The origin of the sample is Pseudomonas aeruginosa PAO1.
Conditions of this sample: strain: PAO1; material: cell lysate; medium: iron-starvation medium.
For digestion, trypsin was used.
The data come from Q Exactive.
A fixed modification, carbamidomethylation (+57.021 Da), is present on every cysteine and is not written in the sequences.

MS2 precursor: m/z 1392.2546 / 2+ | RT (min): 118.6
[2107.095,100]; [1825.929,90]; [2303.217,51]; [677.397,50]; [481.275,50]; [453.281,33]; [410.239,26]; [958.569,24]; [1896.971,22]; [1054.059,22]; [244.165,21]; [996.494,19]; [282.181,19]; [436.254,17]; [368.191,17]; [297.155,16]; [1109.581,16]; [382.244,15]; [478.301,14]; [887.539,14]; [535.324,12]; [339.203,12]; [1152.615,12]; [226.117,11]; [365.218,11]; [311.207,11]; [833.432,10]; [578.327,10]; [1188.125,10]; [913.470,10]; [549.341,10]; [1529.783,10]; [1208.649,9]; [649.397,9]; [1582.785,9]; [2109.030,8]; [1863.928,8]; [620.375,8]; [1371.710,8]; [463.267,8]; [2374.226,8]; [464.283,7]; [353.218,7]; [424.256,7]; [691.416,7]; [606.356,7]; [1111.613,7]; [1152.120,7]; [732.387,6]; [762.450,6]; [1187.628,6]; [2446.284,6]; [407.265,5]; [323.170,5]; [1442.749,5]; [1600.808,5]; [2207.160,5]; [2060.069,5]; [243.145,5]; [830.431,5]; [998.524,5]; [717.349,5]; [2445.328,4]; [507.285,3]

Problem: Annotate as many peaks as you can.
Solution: 244.165 -> y2+ +PK, 732.387 -> y8+, 833.432 -> y9+ +T, 996.494 -> y10+ +Y, 1109.581 -> y11+ +I, 1208.649 -> y12+ +V, 1371.710 -> y13+ +Y, 1442.749 -> y14+ +A, 1529.783 -> y15+ +S, 1600.808 -> y16+ +A, 1825.929 -> y18+ +PQ, 913.470 -> y18++, 1896.971 -> y19+ +A, 2107.095 -> y21+ +PL, 1054.059 -> y21++, 2303.217 -> y23+ +PV, 1152.120 -> y23++, 2374.226 -> y24+ +A, 1187.628 -> y24++, 2445.328 -> y25+ +A, 226.117 -> b3+ +GPA, 339.203 -> b4+ +L, 410.239 -> b5+ +A, 481.275 -> b6+ +A, 578.327 -> b7+ +P, 677.397 -> b8+ +V, 887.539 -> b10+ +PL, 958.569 -> b11+ +A, 382.244 -> y4-H2O+, 1582.785 -> y16-H2O+, 463.267 -> b6-H2O+, 311.207 -> a4+, 453.281 -> a6+, 649.397 -> a8+, 282.181 -> internal-PAL, 297.155 -> internal-APQ, 353.218 -> internal-PALA, 365.218 -> internal-APVP, 368.191 -> internal-APQA, 407.265 -> internal-PVPL, 424.256 -> internal-PALAA, 478.301 -> internal-PVPLA, 1152.615 -> y23++ isotope, 1188.125 -> y24++ isotope

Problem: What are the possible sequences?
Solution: GPALAAPVPLAPQASAYVIYTSGSTGVPK
Estimated probability: 99%
Competing matches: none in contention

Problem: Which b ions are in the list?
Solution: b3, b4, b5, b6, b7, b8, b10 and b11.

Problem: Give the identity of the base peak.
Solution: That peak, m/z 2107.095, is y21+: the last 21 residues (PLAPQASAYVIYTSGSTGVPK), charge 1+.

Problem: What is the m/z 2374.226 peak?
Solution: The ion y24+ accounts for m/z 2374.226: the last 24 residues (APVPLAPQASAYVIYTSGSTGVPK), charge 1+.